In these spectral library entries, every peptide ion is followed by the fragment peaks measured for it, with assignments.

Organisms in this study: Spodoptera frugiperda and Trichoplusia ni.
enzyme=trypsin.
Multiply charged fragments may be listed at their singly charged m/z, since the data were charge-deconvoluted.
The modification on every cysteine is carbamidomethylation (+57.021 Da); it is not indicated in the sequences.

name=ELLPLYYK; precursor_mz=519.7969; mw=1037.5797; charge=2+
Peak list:
(796.458;106) (y6)
(683.376;999) (y5)
(633.296;71)
(586.322;202) (y4)
(537.262;74)
(509.275;125)
(473.239;441) (y3)
(435.268;57)
(374.207;539) (int. PLY)
(355.234;55)
(327.134;50) (int. YY)
(310.176;455) (y2)
(299.138;166) (int. YY-CO)
(294.145;178)
(292.165;57) (y2-H2O)
(277.153;66) (int. LY)
(277.118;664)
(276.134;793)
(255.145;91)
(243.134;346) (b2)
(242.150;180)
(231.113;162)
(227.175;237) (int. LL)
(225.123;168) (b2-H2O)
(215.139;906) (a2)
(211.144;652) (int. LP)
(199.180;480) (int. LL-CO)
(197.128;291)
(183.149;401) (int. LP-CO)
(177.113;52)
(175.119;106)
(166.086;105)
(147.113;344) (y1)
(136.076;259) (Imm-Y)
(133.086;212)
(130.086;154) (y1-NH3)
(129.102;282) (y1-H2O)
(129.066;50)
(120.081;221)
(110.071;60)
END
Estimated confidence: 99%

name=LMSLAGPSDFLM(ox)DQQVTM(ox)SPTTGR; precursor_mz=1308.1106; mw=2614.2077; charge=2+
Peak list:
(2035.936;123) (y19-CH4SO)
(1679.796;123) (y15-CH4SO)
(1596.740;104) (y14)
(1533.729;91)
(1532.750;102)
(1483.636;104)
(1419.653;347) (y13-CH4SO)
(1355.660;107)
(1336.616;312) (y12)
(1272.625;212) (y12-CH4SO)
(1263.637;118)
(1221.585;224) (y11)
(1157.594;221) (y11-CH4SO)
(1093.532;208) (y10)
(1029.532;169) (y10-CH4SO)
(965.474;340) (y9)
(901.474;224) (y9-CH4SO)
(866.404;767) (y8)
(802.406;585) (y8-CH4SO)
(765.355;256) (y7)
(701.359;152) (y7-CH4SO)
(618.320;789) (y6)
(531.288;999) (y5)
(403.202;90) (int. MSLA)
(385.246;85)
(385.191;86)
(357.140;158) (int. GPSD)
(333.192;168) (y3)
(332.164;352) (b3)
(314.153;460) (b3-H2O)
(311.172;136)
(300.119;137) (int. PSD)
(272.160;172) (int. SLA)
(245.132;239) (b2)
(232.141;298) (y2)
(217.137;190) (a2)
(204.087;91)
(201.123;103) (int. SL)
(175.119;228) (y1)
(169.133;125)
END
Estimated confidence: 95%
Lower-ranked matches: LMSALGPSDFLM(ox)DQQVTM(ox)SPTTGR: 5%

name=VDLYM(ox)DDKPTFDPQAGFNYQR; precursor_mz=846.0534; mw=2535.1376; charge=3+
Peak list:
(1540.721;168) (y13)
(1456.631;60) (b12)
(1195.548;63) (y10)
(1129.451;82)
(1080.522;999) (y9)
(1063.496;199) (y9-NH3)
(1045.484;84)
(983.468;177) (y8)
(966.428;143)
(965.463;60)
(855.410;679) (y7)
(819.352;68)
(784.373;611) (y6)
(778.482;94)
(727.354;104) (y5)
(589.299;60)
(580.284;125) (y4)
(466.242;74) (y3)
(461.203;178) (int. PTFD)
(378.097;90) (int. M(ox)DD)
(334.103;102)
(328.188;220) (b3)
(311.106;65) (int. YM(ox))
(297.156;78) (int. PQA)
(263.070;71) (int. M(ox)D)
(249.160;90)
(244.166;82)
(230.081;87)
(226.119;346) (int. PQ)
(215.103;252) (b2)
(200.103;70) (int. QA)
(198.124;87) (int. PQ-CO)
(187.108;100) (a2)
(175.119;197) (y1)
(174.055;72)
(169.097;66)
(136.076;264) (Imm-Y)
(129.102;193)
(120.081;176) (Imm-F)
(115.087;184)
END
Estimated confidence: 99%

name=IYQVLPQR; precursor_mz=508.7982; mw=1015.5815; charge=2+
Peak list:
(1041.536;216)
(903.504;202) (y7)
(815.433;73)
(740.441;656) (y6)
(723.419;195) (y6-NH3)
(722.431;260)
(686.409;107)
(612.383;609) (y5)
(513.315;408) (y4)
(405.213;127) (b3)
(400.230;532) (y3)
(383.204;319) (y3-NH3)
(359.120;92)
(343.237;245)
(292.129;215) (int. YQ)
(288.203;83)
(277.155;121) (b2)
(267.116;122)
(249.160;522) (a2)
(228.134;81) (int. QV)
(226.119;125) (int. PQ)
(201.123;114)
(200.619;77)
(200.139;99) (int. QV-CO)
(197.129;83)
(185.165;95)
(183.149;124)
(183.113;70)
(183.055;104)
(181.097;114)
(175.119;496) (y1)
(174.055;72)
(173.129;615)
(169.134;110)
(147.113;216)
(136.076;999) (Imm-Y)
(130.086;132)
(129.102;308)
(120.081;190)
(110.072;188)
END
Estimated confidence: 99%